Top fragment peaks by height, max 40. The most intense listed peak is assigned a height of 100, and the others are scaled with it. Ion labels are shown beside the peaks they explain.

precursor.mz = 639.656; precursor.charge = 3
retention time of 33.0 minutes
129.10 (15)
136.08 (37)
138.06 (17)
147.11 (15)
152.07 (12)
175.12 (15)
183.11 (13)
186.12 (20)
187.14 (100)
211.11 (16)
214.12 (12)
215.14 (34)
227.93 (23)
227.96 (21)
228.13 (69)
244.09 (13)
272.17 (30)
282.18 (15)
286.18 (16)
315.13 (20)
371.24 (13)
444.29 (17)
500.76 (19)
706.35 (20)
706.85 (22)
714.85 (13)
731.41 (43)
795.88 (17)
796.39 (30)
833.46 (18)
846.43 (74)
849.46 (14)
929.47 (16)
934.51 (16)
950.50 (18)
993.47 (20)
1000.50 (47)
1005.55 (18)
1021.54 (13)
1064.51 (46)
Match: unidentified
Observed mass: 1915.946 Da

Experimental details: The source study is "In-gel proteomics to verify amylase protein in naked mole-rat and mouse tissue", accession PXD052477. The study covers Mus musculus and Heterocephalus glaber. Tissue homogenized in RIPA, SDS-PAGE, gel bands (22-65 kDa) excised, reduced, alkylated, trypsin digested, StageTip cleanup; nanoLC C18 on Orbitrap Exploris 480 with FAIMS (-40/-60 V), DDA top 12. Sample conditions: extract: in-gel tryptic digest. Protease for the digest: trypsin. The spectra come from Orbitrap Exploris 480, and fragmentation was by HCD.